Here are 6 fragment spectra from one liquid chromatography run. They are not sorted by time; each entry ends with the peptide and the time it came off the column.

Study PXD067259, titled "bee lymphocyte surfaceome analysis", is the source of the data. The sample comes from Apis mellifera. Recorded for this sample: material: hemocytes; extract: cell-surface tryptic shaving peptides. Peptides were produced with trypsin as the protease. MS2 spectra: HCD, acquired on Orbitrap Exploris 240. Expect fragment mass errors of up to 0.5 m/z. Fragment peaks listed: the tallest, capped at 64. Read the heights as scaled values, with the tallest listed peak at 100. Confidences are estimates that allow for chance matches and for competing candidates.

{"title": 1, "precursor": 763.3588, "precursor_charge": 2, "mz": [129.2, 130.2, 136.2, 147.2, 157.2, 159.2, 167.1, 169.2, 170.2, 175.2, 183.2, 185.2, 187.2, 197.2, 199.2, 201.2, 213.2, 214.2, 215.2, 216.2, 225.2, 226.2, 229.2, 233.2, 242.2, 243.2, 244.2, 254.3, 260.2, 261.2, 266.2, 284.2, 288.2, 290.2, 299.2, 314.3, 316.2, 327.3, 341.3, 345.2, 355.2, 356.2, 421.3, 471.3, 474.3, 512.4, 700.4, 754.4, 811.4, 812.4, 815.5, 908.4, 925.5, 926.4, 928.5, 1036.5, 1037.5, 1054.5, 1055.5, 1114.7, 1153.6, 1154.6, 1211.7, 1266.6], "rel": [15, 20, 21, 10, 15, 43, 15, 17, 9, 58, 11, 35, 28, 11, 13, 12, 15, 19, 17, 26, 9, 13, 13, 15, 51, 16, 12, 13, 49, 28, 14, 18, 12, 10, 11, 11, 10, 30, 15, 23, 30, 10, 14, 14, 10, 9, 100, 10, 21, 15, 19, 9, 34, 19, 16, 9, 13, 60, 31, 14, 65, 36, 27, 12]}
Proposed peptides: {"TGTIVENGFWMDR": "99%"}
Ions assigned: y1-H2O at 157.2, immonium W at 159.2, y1 at 175.2, b3-H2O at 242.2, b3 at 260.2, y2 at 290.2, a4 at 345.2, b4-H2O at 355.2, b4-H2O 13C at 356.2, y3 at 421.3, y6 at 811.4, y7-NH3 at 908.4, y7 at 925.5, y7 13C at 926.4, y8-H2O at 1036.5, y8-NH3 at 1037.5, y8 at 1054.5, y8 13C at 1055.5, y9 at 1153.6, y9 13C at 1154.6, y10 at 1266.6
tR = 36.9 min

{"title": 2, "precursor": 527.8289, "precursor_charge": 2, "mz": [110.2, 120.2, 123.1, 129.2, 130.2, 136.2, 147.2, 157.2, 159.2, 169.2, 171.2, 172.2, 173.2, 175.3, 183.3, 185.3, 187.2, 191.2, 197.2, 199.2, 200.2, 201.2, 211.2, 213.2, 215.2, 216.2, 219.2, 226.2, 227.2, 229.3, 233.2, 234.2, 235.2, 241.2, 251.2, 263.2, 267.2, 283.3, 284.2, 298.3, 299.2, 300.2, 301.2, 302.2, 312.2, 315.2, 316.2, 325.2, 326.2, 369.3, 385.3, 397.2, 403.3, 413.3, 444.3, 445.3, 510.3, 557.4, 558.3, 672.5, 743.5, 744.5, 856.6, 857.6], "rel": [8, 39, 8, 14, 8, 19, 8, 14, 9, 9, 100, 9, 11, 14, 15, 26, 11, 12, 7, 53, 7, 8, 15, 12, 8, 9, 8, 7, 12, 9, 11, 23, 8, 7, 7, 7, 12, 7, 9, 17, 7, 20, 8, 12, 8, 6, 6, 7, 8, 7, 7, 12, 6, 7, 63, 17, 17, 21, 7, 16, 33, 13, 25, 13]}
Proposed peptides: {"VVIADLPISK": "99%"}
Ions assigned: y1-H2O at 129.2, y1 at 147.2, a2 at 171.2, b2 at 199.2, y2-H2O at 216.2, y2 at 234.2, a3 at 284.2, b3 at 312.2, y4 at 444.3, y4 13C at 445.3, y5 at 557.4, y5 13C at 558.3, y6 at 672.5, y7 at 743.5, y7 13C at 744.5, y8 at 856.6, y8 13C at 857.6
tR = 33.3 min

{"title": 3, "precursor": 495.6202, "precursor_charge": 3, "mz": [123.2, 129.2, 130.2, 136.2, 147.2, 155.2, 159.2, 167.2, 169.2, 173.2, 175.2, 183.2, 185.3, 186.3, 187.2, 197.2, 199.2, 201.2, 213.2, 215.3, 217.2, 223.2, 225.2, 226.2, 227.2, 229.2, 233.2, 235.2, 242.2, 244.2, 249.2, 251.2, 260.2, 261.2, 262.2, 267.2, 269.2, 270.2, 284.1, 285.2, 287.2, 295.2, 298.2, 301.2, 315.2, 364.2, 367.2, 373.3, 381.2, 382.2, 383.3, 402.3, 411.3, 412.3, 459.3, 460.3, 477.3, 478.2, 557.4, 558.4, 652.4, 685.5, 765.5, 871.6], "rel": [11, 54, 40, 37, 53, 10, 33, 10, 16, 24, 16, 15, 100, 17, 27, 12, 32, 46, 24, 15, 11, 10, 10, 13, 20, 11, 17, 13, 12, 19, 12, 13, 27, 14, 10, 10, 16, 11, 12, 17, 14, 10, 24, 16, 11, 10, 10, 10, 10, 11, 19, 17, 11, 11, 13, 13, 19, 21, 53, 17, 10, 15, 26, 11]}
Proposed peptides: {"IVTGQDWKPSILK": "99%"}
Ions assigned: y1-H2O at 129.2, y1 at 147.2, immonium W at 159.2, a2 at 185.3, b2 at 213.2, y2-H2O at 242.2, y2 at 260.2, y3 at 373.3, y4 at 460.3, y5 at 557.4, y5 13C at 558.4, y6 at 685.5, y7 at 871.6
tR = 30.1 min

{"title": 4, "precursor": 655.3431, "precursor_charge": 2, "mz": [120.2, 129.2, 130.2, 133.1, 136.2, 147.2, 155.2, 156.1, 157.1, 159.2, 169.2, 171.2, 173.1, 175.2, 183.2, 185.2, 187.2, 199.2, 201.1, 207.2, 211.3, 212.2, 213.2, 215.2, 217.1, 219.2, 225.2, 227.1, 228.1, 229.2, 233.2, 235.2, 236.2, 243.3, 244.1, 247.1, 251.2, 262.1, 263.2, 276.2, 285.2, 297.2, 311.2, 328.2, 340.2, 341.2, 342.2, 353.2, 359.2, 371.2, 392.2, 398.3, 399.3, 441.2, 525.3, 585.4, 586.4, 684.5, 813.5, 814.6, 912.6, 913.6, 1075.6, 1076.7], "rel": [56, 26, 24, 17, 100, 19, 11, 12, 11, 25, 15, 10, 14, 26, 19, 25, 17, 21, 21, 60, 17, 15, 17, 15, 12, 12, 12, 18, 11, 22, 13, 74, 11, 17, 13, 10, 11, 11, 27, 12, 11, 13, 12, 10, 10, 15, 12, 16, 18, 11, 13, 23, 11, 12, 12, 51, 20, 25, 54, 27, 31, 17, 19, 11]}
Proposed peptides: {"SFYVEVPEIAR": "99%"}
Ions assigned: immonium F at 120.2, immonium Y at 136.2, y1 at 175.2, a2 at 207.2, b2-H2O at 217.1, y2-NH3 at 229.2, b2 at 235.2, y3 at 359.2, b3 at 398.3, y5 at 585.4, y5 13C at 586.4, y6 at 684.5, y7 at 813.5, y7 13C at 814.6, y8 at 912.6, y8 13C at 913.6, y9 at 1075.6, y9 13C at 1076.7
tR = 39.9 min

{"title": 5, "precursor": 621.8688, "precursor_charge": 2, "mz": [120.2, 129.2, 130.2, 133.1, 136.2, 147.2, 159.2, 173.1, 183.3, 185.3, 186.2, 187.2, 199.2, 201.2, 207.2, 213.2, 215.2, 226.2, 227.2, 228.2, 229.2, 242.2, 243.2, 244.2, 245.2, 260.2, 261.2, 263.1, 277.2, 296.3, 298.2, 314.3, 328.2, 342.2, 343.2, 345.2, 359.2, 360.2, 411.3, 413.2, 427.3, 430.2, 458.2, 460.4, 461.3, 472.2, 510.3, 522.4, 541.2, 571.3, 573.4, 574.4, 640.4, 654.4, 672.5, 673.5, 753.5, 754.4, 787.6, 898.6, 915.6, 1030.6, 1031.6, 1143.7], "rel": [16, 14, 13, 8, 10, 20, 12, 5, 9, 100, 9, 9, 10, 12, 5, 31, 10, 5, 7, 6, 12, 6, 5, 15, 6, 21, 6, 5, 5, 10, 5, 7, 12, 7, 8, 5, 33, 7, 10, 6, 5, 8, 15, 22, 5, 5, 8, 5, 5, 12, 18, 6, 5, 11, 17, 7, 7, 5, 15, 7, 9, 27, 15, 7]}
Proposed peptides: {"VLDQDVLTVLK": "99%"}
Ions assigned: y1-H2O at 129.2, y1 at 147.2, a2 at 185.3, b2 at 213.2, y2-H2O at 242.2, y2 at 260.2, b3 at 328.2, y3-NH3 at 342.2, y3 at 359.2, y3 13C at 360.2, y4 at 460.4, y4 13C at 461.3, b5 at 571.3, y5 at 573.4, y5 13C at 574.4, y6 at 672.5, y6 13C at 673.5, y7 at 787.6, y8-NH3 at 898.6, y8 at 915.6, y9 at 1030.6, y9 13C at 1031.6, y10 at 1143.7
tR = 40.0 min

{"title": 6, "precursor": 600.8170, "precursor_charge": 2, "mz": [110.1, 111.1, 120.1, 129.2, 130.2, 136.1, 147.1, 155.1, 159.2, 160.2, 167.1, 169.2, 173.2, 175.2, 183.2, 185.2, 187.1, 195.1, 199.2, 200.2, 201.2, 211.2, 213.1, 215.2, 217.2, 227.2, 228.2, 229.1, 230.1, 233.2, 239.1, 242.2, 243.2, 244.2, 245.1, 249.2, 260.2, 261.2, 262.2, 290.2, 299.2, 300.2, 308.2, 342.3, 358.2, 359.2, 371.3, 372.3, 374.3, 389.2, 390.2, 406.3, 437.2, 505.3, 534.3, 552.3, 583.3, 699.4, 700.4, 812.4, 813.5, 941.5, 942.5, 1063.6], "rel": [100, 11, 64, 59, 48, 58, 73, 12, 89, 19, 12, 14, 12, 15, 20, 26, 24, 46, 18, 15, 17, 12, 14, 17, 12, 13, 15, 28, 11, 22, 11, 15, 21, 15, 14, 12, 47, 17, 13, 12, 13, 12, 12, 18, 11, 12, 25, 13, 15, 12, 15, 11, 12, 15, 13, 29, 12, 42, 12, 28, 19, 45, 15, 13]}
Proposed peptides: {"HGIEDFLEIK": "99%"}
Ions assigned: immonium F at 120.1, y1-H2O at 129.2, y1 at 147.1, a2 at 167.1, b2 at 195.1, y2-H2O at 242.2, y2-NH3 at 243.2, y2 at 260.2, b3-H2O at 290.2, b3 at 308.2, y3-H2O at 371.3, y3 at 389.2, b4 at 437.2, b5-H2O at 534.3, b5 at 552.3, b6 at 699.4, b6 13C at 700.4, b7 at 812.4, b8 at 941.5, b8 13C at 942.5, y9 at 1063.6
tR = 39.5 min